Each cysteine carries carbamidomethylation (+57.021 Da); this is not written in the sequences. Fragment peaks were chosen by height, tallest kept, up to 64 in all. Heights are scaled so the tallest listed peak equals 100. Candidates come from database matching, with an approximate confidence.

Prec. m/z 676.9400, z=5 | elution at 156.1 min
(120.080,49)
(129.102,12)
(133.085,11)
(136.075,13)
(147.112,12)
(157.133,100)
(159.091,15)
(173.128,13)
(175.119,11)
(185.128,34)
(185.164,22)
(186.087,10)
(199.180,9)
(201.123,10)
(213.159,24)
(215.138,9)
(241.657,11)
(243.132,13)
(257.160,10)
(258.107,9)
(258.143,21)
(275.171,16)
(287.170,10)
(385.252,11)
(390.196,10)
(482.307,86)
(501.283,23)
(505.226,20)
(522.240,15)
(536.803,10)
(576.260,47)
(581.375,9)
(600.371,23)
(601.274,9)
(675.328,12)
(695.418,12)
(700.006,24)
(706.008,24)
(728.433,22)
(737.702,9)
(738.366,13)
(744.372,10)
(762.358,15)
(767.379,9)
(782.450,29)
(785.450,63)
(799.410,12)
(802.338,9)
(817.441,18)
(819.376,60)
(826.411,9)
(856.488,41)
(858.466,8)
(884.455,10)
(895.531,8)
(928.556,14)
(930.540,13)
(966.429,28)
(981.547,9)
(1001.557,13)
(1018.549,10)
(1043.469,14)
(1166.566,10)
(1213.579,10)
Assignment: [+43.0058]-IFTGHTAVVEDVSWHLLHESLFGSVADDQK
Probability correct: 90%
Calculated mass: 3379.6473 Da; Protein match: Histone-binding protein RBBP4 (RBBP4, Q09028); Position in protein: 222-251; Protein's organism: Homo sapiens
Fragment ions:
* 120.080 = immonium F
* 129.102 = a1
* 147.112 = y1
* 159.091 = immonium W
* 257.160 = y2-H2O
* 258.143 = y2-NH3
* 275.171 = y2
* 390.196 = y3
* 505.226 = y4
* 576.260 = y5
* 675.328 = y6
* 762.358 = y7
* 819.376 = y8
* 1166.566 = y11
* 1213.579 = b11

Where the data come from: Taxonomy: Homo sapiens. Fragmentation was carried out by HCD.